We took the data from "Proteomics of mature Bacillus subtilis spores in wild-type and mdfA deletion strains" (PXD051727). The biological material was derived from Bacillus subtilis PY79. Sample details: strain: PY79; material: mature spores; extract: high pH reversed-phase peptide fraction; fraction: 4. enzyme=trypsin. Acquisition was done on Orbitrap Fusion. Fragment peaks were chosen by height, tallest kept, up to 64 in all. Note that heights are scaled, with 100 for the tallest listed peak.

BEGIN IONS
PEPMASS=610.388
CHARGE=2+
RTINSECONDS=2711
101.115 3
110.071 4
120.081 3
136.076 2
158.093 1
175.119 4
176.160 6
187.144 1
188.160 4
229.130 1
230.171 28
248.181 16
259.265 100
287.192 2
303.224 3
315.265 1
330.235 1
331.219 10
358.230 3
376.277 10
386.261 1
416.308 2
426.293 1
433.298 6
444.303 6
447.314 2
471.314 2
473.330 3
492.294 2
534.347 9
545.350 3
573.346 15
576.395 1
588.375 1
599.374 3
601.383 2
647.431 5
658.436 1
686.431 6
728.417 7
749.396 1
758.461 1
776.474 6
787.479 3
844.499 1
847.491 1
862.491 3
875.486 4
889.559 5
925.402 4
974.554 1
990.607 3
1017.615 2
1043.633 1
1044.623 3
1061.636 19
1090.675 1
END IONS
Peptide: [TMT6plex]-TIEITGK[TMT6plex]
P(correct): 99%
Modified residues: a TMT 6/10/11-plex tag on the N-terminus and a TMT 6/10/11-plex tag on K7; Chemical formula: C49[13C]8H100N10[15N]2O16; Cleavages seen: 6 of 6; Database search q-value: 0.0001; Protein match: Cell shape-determining protein MreB (mreB, Q01465); Neutral mass: 1218.761 Da; Residues the ladder does not order: none
Assignments: 230.171 = intact tag, 573.346 = b3, 376.277 = y1, 331.219 = b1, 534.347 = y3, 433.298 = y2, 444.303 = b2, 686.431 = b4, 776.474 = y5, 889.559 = y6, 647.431 = y4, 303.224 = a1, 787.479 = b5, 545.350 = a3, 416.308 = a2, 601.383 = precursor-H2O++, 844.499 = b6, 658.436 = a4, 758.461 = y5-H2O, 426.293 = b2-H2O